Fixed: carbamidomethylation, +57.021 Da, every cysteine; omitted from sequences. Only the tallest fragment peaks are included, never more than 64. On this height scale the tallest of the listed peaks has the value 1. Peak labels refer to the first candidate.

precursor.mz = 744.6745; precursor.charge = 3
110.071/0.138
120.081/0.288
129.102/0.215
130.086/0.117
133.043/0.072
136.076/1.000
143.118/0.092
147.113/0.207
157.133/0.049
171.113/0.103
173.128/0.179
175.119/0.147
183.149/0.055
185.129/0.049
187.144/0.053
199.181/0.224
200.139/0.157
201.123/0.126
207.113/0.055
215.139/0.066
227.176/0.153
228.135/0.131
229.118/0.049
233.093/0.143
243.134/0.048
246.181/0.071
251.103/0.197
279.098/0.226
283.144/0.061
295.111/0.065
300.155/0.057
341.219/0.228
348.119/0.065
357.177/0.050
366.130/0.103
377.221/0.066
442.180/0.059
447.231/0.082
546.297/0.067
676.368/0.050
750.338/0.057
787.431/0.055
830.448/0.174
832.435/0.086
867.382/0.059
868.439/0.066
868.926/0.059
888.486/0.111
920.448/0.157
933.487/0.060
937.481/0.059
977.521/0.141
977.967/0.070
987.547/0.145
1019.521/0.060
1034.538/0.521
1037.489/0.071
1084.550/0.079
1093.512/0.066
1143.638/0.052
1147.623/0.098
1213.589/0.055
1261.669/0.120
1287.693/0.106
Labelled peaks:
- 147.113: y1
- 246.181: y2
- 377.221: y3
- 676.368: y6
- 937.481: y8
- 1084.550: y9
- 1213.589: y10
- 279.098: b2
- 366.130: b3
- 129.102: y1-H2O
- 130.086: y1-NH3
- 920.448: y8-NH3
- 348.119: b3-H2O
- 251.103: a2
- 300.155: GLE internal
- 110.071: imm. H
- 120.081: imm. F
- 136.076: imm. Y
Best candidate: YDSMTLGNHEFNFGLEMVK
How sure: confident, 99%
Precursor error: -0.5 ppm
Explained intensity: 40%
Backbone bonds with an ion: 9 of 18
Residues whose order the peaks leave open: Y1-D2, M4-H9, N12-F13, G14-E16
Looks chimeric with: LINIGFGNIVSANR [z=2] - y1 175.119, b2 227.176, b3 341.219, y4 447.231, y5 546.297, y8 830.448, y9 977.521, y10 1034.538, y11 1147.623, y12 1261.669

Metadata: Digested with trypsin. The peptide ions were fragmented by HCD; the mass spectrometer was Orbitrap Exploris 480.